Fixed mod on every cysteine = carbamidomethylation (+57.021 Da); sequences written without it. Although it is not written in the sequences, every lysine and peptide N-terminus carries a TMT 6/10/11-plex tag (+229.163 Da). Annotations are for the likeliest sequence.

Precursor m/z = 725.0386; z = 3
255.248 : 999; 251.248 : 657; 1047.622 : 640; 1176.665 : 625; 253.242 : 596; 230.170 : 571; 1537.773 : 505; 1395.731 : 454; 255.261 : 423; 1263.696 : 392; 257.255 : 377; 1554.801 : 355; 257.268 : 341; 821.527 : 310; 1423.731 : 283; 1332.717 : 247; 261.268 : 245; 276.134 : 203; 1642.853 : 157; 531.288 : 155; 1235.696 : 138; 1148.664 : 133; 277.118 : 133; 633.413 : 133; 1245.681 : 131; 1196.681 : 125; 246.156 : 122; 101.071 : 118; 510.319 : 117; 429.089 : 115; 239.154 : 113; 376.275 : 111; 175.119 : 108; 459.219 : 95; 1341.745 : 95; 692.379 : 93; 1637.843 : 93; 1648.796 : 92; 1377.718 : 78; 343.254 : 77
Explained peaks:
- b5, 1047.622
- b6, 1176.665
- whole tag, 230.170
- b9, 1537.773
- a8, 1395.731
- b7, 1263.696
- b3, 821.527
- b8, 1423.731
- y2-H2O, 276.134
- a7, 1235.696
- a6, 1148.664
- y2-NH3, 277.118
- b7-H2O, 1245.681
- immonium Q, 101.071
- b10-NH3, 1648.796
ID: FKSPEESCNQLTQF, 85%; another sequence or form, 15%
PTMs: only the fixed ones; Formula: C90[13C]8H151N21[15N]2O30S; Calculated monoisotopic mass: 2172.0927 Da; Matched intensity: 44%; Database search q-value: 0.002; Protein match: Glycogen [starch] synthase (A0A3Q2EEA0); Residues: 519-532; Organism: Cyprinodon variegatus; Cleavage: one end was not made by the enzyme; Residues whose order the peaks leave open: F1-S3, P4-E5, Q10-F14

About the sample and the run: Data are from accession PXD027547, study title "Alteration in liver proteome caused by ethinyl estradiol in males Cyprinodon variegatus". The sample was obtained from Cyprinodon variegatus. Sample details: run type: fraction series; material: liver; sex: male; TMT mix: 5 ethinyl estradiol 100 ng/L pools and 5 solvent control (DMSO) pools; time: 7 days exposure. The sample was digested using trypsin. The experiment used LTQ Orbitrap Elite as its mass spectrometer.